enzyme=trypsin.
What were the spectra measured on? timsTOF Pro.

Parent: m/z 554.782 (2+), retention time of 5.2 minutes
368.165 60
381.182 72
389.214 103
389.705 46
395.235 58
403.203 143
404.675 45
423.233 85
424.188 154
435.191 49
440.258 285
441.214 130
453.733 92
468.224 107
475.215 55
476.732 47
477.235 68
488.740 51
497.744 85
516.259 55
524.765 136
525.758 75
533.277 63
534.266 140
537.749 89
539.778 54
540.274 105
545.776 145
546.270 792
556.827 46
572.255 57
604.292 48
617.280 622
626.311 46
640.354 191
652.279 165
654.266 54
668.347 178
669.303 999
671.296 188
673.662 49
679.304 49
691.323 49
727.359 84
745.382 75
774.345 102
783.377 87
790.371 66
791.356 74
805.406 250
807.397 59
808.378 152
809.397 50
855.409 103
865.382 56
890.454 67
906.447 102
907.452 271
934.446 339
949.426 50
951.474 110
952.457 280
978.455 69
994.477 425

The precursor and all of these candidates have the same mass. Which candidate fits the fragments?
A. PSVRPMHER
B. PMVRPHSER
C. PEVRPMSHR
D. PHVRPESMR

Choice A, PSVRPMHER. Ion matches (b and y): 8 for A, 3 for B, 1 for C and 1 for D.

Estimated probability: 99%
Assignments: 669.303 -> y5, 546.270 -> prec-NH3^2, 994.477 -> y8-NH3, 934.446 -> b8, 440.258 -> b4, 907.452 -> y7-NH3, 805.406 -> b7, 640.354 -> a6, 668.347 -> b6, 652.279 -> y5-NH3, 424.188 -> y3-NH3, 808.378 -> y6-NH3, 545.776 -> prec-H2O^2, 403.203 -> b7^2, 441.214 -> y3, 906.447 -> a8, 453.733 -> y7-H2O^2, 423.233 -> b4-NH3, 497.744 -> y8-NH3^2, 807.397 -> y6-H2O, 572.255 -> y4